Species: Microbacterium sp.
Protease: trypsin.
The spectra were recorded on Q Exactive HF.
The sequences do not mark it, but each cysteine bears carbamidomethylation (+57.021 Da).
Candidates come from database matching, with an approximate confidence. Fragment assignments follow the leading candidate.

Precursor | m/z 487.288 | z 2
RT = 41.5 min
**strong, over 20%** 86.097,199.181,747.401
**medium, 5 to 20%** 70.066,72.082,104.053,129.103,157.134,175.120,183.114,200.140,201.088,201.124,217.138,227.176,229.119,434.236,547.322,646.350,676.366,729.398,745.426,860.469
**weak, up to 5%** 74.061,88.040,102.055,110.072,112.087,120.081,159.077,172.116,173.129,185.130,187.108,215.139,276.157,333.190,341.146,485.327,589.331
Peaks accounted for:
m/z 74.061: imm. T
m/z 86.097: imm. L/I
m/z 102.055: imm. E
m/z 112.087: imm. R-NH3
m/z 157.134: int LA-CO
m/z 159.077: int TG
m/z 175.120: y1
m/z 185.130: int LA
m/z 199.181: a2
m/z 201.088: int AE
m/z 215.139: int IT
m/z 227.176: b2
m/z 333.190: y3
m/z 434.236: y4
m/z 547.322: y5
m/z 676.366: y6
m/z 729.398: y7-H2O
m/z 747.401: y7
Proposed peptide: LLAEITGTR [99%]
Chemical formula: C42H76N12O14
Intensity explained: 70%
Order not fixed by the main ion series: G7-T8